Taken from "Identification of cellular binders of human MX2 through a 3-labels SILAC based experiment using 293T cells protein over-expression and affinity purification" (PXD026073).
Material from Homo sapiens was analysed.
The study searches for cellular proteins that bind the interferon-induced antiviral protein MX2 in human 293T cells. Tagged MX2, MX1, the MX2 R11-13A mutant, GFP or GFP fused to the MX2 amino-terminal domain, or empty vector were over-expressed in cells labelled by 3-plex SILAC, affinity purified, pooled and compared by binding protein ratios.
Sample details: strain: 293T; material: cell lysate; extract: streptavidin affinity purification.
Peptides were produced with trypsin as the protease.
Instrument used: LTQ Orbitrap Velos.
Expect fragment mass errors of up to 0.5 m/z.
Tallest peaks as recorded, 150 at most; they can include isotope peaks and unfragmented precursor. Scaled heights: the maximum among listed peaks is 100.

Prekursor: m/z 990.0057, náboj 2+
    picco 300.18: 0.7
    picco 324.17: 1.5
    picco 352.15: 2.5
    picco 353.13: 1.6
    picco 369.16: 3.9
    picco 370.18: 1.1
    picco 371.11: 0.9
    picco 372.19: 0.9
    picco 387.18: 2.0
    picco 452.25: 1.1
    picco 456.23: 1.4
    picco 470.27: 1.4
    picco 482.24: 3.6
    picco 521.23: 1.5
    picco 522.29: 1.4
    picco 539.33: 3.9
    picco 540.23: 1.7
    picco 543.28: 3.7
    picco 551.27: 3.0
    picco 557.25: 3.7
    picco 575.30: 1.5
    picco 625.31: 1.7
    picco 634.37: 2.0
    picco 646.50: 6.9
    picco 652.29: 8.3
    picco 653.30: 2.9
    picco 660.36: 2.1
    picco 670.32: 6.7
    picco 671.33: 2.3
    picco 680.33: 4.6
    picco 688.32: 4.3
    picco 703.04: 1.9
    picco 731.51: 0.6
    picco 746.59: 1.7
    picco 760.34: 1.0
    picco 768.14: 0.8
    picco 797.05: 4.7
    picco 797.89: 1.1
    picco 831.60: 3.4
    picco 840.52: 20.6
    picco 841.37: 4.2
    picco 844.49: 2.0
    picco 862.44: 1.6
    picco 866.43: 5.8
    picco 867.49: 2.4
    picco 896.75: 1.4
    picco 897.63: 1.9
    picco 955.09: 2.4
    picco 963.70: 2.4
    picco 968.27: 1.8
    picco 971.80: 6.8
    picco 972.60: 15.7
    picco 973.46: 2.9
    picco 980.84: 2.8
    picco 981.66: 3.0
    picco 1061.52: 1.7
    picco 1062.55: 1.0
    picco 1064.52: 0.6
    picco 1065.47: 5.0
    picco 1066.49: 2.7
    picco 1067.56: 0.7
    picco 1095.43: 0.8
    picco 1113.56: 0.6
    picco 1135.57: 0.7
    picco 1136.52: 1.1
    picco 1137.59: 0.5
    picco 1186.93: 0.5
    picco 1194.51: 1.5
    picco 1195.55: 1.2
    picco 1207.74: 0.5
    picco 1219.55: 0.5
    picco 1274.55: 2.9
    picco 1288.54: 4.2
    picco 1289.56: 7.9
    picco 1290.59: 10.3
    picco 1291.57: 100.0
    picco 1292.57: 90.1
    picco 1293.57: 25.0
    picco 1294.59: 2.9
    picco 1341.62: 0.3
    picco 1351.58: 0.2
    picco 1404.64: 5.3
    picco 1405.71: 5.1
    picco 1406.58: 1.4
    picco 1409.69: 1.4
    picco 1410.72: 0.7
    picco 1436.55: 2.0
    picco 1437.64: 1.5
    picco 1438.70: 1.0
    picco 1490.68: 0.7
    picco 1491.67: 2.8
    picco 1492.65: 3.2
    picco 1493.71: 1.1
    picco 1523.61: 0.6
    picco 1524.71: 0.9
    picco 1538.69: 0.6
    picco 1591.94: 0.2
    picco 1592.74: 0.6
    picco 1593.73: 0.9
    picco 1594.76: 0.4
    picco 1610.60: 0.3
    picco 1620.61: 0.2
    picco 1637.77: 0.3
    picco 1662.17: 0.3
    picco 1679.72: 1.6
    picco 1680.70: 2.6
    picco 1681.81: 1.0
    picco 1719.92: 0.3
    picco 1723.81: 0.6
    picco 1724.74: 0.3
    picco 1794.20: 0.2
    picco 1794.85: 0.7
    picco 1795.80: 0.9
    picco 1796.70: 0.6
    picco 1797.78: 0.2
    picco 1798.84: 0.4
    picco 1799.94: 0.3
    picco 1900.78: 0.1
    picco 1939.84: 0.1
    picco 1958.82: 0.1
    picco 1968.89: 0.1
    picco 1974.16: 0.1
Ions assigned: 1291.57 is y11; 1292.57 is y11 iso1; 840.52 is y15++; 646.50 is y11++; 670.32 is b6-H2O; 866.43 is y7; 1404.64 is y12; 1405.71 is y12 iso1; 1065.47 is y9; 680.33 is y6; 688.32 is b6; 543.28 is y5; 557.25 is b5-H2O; 1492.65 is y13 iso1; 1274.55 is y11-NH3; 1491.67 is y13; 1066.49 is y9 iso1; 352.15 is y3-NH3; 867.49 is y7 iso1; 660.36 is a6; 387.18 is b3
Ranking:
1. WLSTSIPEAQWHSSLAR(+10) (0.99)
PTMs: a heavy SILAC label on R17; Chemical formula: C83[13C]6H133N21[15N]4O26; Calculated monoisotopic mass: 1977.9936 Da; Error: +1.6 ppm; Protein match: Fatty acid synthase (FASN, P49327); Observed mass: 1977.997 Da; Order taken from the database: W1-L2, P7-E8, A9-Q10, S13-R17